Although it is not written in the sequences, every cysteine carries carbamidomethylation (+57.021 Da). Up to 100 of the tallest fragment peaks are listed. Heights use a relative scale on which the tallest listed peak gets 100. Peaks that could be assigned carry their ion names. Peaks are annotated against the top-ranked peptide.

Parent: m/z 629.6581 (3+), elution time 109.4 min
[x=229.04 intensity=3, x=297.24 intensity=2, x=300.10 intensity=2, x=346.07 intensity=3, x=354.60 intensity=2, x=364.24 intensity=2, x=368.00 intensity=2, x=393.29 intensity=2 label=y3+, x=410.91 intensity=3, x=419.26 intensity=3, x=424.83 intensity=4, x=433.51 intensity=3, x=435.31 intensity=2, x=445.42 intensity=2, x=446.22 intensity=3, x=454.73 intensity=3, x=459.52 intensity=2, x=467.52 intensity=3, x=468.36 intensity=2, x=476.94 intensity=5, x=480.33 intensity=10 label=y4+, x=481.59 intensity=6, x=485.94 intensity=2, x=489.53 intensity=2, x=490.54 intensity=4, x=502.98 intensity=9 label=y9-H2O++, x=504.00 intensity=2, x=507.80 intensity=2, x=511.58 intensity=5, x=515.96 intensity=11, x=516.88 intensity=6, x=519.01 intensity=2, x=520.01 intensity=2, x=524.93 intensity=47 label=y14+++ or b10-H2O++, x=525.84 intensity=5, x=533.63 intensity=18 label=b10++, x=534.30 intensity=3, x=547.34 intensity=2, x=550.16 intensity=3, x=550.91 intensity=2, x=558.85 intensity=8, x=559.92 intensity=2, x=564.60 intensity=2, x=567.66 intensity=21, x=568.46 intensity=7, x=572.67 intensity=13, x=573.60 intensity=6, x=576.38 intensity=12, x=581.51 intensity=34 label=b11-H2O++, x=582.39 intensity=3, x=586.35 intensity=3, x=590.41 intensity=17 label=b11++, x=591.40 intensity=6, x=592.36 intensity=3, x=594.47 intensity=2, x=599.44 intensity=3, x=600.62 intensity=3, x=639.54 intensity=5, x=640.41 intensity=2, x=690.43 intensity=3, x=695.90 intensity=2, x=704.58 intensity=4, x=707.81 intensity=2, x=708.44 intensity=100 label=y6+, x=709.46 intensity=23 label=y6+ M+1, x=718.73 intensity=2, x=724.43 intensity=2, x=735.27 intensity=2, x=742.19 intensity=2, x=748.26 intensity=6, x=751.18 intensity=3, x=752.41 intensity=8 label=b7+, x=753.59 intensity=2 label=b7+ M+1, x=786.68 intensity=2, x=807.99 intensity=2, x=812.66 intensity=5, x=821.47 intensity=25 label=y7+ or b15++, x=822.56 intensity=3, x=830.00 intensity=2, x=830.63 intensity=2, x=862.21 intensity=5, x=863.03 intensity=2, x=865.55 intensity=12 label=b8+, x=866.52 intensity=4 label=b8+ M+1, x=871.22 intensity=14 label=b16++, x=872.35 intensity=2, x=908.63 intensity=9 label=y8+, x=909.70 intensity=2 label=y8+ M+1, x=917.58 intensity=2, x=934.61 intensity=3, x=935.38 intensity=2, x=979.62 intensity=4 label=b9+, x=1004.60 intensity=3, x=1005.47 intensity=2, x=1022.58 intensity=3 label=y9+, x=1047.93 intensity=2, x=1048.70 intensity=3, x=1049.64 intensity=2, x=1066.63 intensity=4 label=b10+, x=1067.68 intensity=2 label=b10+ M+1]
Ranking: {"NNSAHDILNSLVESFVK": 0.99}
Mods: none
Monoisotopic mass: 1885.9534 Da
Precursor mass error: -0.5 ppm
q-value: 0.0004
Organism: Mesomycoplasma hyopneumoniae
Residues the ladder does not order: N1-I7, V12-E13, F15-V16

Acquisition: Organisms in this study: Mesomycoplasma hyopneumoniae 232 and Mycoplasma feriruminatoris. The sample: strain: 232; material: cells; medium: Hayflick medium without glucose with 0.5% sodium pyruvate; time: 48 h growth. The protease here was trypsin. Acquisition details: instrument LTQ Orbitrap Velos, fragmentation CID. MS2 resolution: low (0.5 m/z tolerance).